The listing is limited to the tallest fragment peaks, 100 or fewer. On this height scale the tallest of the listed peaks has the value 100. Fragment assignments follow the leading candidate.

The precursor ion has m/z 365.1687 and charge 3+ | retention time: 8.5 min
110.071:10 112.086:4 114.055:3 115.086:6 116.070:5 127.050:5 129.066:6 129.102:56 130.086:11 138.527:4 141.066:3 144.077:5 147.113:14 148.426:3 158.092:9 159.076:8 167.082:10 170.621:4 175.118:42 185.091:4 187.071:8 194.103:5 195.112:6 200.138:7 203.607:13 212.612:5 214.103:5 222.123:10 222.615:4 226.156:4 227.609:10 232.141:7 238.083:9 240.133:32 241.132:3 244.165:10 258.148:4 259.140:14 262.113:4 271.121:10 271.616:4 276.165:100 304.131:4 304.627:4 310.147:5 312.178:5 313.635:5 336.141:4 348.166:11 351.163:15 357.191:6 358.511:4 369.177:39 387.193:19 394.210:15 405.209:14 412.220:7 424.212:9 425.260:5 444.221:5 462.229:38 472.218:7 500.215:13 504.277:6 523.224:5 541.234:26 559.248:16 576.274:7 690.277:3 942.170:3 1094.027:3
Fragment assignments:
y1 175.118
y2 276.165
y3 405.209
y4 462.229
y5 576.274
b2 258.148
b3 387.193
y1-NH3 158.092
y2-NH3 259.140
y3-H2O^2+ 194.103
y4-H2O 444.221
y4-H2O^2+ 222.615
y5-NH3 559.248
y6-NH3 690.277
b2-H2O 240.133
b3-H2O 369.177
b3-H2O^2+ 185.091
b4-H2O 500.215
b6-H2O^2+ 336.141
internal-GE-CO 159.076
internal-GE 187.071
immonium R-NH3 112.086
Candidates:
1. EKEMNGETR (confidence 99%)
Modified residues: none; Formula: C42H72N14O18S; Cleavages seen: 7 of 8; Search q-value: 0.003; Source protein: Nucleolar RNA helicase 2 (DDX21, Q9NR30); Position in protein: 136-144

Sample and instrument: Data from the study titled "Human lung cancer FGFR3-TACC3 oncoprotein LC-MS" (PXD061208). Sample origin: Homo sapiens. Conditions of this sample: strain: A549; material: cell lysate immunoprecipitate; genotype: FGFR3 overexpression; extract: anti-FLAG immunoprecipitation. The peptides result from digestion with trypsin. Spectra from Orbitrap Exploris 480, fragmentation method HCD.